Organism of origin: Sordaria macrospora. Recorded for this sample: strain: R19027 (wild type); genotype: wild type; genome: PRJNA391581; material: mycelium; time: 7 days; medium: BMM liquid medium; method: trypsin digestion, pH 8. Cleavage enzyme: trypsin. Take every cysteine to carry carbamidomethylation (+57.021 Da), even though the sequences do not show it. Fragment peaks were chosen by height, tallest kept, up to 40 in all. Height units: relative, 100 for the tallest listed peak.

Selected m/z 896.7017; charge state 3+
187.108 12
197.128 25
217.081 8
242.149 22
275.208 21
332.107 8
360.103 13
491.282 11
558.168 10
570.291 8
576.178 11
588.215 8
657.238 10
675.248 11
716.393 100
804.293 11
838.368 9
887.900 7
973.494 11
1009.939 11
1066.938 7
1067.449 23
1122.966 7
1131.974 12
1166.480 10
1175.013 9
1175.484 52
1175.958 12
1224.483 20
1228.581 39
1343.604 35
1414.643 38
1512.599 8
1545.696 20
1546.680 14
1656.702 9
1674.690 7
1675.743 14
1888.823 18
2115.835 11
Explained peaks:
mz,ion
275.208,y2 +KK
491.282,y4 +TD
716.393,y6 +PQ
973.494,y8 +EQ
2115.835,y18
242.149,b3 +AAV
187.108,y3-NH3++
1228.581,y11-H3PO4
1343.604,y12-H3PO4
1414.643,y13-H3PO4
1545.696,y14-H3PO4
1888.823,y17-H3PO4
1066.938,y19-H3PO4++
217.081,int SE
332.107,int SED
360.103,int DED
570.291,int PQTDK
Plausible peptides:
- AAVSEDEDVEMADAS[Phospho]DEQPQTDKK - very likely, 95%
Calculated monoisotopic mass: 2687.0793 Da
Error: +1.5 ppm
Matched intensity: 55%
Cleavages seen: 6 of 23
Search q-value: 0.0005
Protein match: PWWP domain-containing protein (SMACR_04341, A0A8S9A1I4)
Location: 323-346
Order not fixed by the main ion series: A1-V3, S4-D6, E7-D16, E17-Q18, P19-Q20, T21-D22